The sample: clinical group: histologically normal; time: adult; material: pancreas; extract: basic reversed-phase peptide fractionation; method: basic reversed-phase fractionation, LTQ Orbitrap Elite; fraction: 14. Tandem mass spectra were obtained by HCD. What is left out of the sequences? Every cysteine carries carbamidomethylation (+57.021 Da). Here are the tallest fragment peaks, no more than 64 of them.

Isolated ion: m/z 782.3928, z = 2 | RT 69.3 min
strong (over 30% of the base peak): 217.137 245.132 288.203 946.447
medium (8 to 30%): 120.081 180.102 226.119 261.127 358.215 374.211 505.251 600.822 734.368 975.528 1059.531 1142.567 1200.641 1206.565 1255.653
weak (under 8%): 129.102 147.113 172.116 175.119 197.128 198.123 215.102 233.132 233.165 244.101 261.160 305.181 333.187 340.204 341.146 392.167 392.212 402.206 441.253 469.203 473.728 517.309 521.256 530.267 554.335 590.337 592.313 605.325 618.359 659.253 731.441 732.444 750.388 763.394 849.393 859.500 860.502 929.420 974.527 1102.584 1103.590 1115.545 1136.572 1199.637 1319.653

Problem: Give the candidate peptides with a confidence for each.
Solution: {"MIIM(+15.99)LPDETTDLR": "99%"}

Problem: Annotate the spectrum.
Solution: 946.447: y8; 288.203: y2; 217.137: a2; 245.132: b2; 1059.531: y9; 261.127: internal IM(+15.99); 1142.567: y10-CH4SO; 358.215: b3; 734.368: y6; 1206.565: y10; 374.211: internal IIM(+15.99); 505.251: b4; 1255.653: y11-CH4SO; 175.119: y1; 605.325: y5; 849.393: y7; 233.132: internal IM(+15.99)-CO; 659.253: internal PDETTD; 473.728: y8^2; 1319.653: y11; 441.253: b4-CH4SO; 750.388: p-CH4SO^2; 530.267: y9^2; 340.204: b3-H2O; 929.420: y8-NH3; 554.335: b5-CH4SO